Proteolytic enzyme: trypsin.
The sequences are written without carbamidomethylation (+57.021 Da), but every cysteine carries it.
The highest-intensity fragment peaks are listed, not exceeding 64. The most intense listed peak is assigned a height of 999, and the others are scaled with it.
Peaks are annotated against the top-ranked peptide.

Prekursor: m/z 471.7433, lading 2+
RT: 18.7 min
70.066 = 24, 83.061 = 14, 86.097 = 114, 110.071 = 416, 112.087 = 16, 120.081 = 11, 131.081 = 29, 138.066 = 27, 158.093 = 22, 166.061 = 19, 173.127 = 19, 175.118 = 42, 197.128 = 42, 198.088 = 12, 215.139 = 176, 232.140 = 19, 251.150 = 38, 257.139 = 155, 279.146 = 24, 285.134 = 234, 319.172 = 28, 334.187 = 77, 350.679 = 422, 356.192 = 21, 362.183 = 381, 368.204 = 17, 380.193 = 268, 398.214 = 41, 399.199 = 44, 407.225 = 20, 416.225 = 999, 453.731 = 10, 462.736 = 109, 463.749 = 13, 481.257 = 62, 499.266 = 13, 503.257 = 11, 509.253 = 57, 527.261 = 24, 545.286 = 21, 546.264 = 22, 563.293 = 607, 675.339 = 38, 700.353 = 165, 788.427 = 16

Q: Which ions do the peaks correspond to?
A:
175.118,y1 +R
232.140,y2 +G
319.172,y3 +S
416.225,y4 +P
563.293,y5 +F
700.353,y6 +H
350.679,y6(2+)
407.225,y7(2+) +I
380.193,b3 +EIH
527.261,b4 +F
158.093,y1-NH3
398.214,y4-H2O
399.199,y4-NH3
545.286,y5-H2O
546.264,y5-NH3
362.183,b3-H2O
509.253,b4-H2O
215.139,a2
499.266,a4
462.736,p-H2O(2+)
251.150,int. IH
257.139,int. HF-CO
285.134,int. HF
70.066,imm. P
86.097,imm. L/I
110.071,imm. H
112.087,imm. R-NH3
120.081,imm. F

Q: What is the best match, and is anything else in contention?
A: EIHFPSGR
Conf.: 99%
Also possible: none

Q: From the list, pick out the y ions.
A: y1, y2, y3, y4, y5, y6 and y7.

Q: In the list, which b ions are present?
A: b3 and b4.